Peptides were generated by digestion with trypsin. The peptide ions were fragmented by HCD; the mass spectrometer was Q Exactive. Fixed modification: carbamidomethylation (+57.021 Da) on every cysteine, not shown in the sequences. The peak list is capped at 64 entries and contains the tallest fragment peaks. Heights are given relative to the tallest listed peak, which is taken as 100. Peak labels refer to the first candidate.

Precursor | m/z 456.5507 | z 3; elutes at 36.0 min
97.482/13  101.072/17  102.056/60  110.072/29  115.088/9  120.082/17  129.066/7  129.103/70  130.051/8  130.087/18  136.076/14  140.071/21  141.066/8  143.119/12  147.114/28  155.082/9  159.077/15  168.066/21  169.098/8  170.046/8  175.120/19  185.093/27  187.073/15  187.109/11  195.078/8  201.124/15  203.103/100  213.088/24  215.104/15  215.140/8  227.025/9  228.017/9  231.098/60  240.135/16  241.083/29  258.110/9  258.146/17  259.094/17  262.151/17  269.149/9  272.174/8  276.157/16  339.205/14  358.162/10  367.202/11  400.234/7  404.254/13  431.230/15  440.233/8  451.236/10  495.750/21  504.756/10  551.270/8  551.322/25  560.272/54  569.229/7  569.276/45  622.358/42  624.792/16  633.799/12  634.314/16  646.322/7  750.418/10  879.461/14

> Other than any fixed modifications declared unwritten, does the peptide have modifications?
No, none to report.

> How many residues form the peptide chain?
Length: 11 residues.

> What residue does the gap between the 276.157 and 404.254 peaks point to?
The match is lysine (K): gap 128.097, residue mass 128.095.

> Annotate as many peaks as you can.
147.114 [y1]; 276.157 [y2]; 404.254 [y3]; 551.322 [y4]; 622.358 [y5]; 750.418 [y6]; 879.461 [y7]; 440.233 [y7++]; 504.756 [y8++]; 569.276 [y9++]; 633.799 [y10++]; 231.098 [b2]; 129.103 [y1-H2O]; 130.087 [y1-NH3]; 258.146 [y2-H2O]; 367.202 [y6-NH3++]; 431.230 [y7-H2O++]; 495.750 [y8-H2O++]; 560.272 [y9-H2O++]; 624.792 [y10-H2O++]; 213.088 [b2-H2O]; 203.103 [a2]; 241.083 [int. EE-H2O]; 258.110 [int. EQ]; 259.094 [int. EE]; 101.072 [immonium Q]; 102.056 [immonium E]; 120.082 [immonium F]

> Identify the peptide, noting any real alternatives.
{"TEEEEQAFKEK": "99%"}

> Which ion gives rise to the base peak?
Identity of m/z 203.103: a2 - the first 2 residues (TE), charge 1+, minus CO.

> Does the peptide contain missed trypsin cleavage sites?
Cleavage was missed after K9, for a total of 1.

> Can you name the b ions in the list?
b2.